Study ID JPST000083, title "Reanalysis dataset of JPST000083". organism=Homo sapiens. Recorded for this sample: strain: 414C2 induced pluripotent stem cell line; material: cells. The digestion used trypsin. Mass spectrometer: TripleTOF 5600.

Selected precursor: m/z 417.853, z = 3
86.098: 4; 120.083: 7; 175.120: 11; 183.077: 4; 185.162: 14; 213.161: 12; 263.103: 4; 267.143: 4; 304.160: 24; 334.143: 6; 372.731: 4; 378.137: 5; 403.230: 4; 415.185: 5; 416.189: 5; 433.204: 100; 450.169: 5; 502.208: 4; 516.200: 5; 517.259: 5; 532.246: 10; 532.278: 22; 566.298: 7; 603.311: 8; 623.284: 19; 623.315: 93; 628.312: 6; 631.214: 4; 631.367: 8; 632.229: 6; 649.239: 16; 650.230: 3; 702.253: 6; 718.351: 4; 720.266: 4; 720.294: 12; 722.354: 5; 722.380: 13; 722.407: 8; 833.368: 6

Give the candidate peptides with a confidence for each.
* EAAFDDAVEER - 99%

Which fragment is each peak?
- y1, 175.12
- y2, 304.16
- y3, 433.20
- y4, 532.28
- y5, 603.31
- y6, 718.35
- y7, 833.37
- b6, 649.24
- b7, 720.29
- y3-H2O, 415.19
- b2-H2O, 183.08
- b5-H2O, 516.20
- int(FD), 263.10
- int(AFD), 334.14
- Imm-F, 120.08

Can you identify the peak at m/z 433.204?
The peak at m/z 433.204 comes from y3, that is, the last 3 residues (EER), charge 1+.